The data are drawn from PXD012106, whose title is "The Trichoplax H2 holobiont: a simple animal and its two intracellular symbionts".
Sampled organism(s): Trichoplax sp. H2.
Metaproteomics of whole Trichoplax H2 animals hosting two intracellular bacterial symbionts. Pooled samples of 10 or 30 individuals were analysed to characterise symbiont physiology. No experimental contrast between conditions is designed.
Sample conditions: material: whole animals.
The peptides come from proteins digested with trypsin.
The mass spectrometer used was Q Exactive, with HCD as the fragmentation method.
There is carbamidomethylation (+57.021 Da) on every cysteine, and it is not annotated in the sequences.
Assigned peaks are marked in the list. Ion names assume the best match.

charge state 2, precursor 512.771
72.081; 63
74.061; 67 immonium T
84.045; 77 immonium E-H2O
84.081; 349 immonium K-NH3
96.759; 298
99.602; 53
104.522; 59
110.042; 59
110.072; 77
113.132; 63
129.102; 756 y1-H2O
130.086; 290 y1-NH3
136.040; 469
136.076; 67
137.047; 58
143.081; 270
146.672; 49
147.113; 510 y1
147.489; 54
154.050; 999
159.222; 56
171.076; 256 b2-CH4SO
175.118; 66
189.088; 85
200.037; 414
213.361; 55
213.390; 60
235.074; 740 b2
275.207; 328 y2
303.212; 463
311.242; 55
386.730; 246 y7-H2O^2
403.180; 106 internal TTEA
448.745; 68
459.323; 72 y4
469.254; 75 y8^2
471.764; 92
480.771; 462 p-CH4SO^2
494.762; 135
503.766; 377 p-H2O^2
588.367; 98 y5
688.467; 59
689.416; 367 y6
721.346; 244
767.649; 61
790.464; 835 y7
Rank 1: SM[Oxidation]TTEALKK
Assignment confidence: secure
Close rivals: none found
Modifications: oxidation on M2; Theoretical neutral mass: 1023.5270 Da; Cleavages seen: 7 of 8; Measured neutral mass: 1023.527 Da; Order not fixed by the main ion series: A6-L7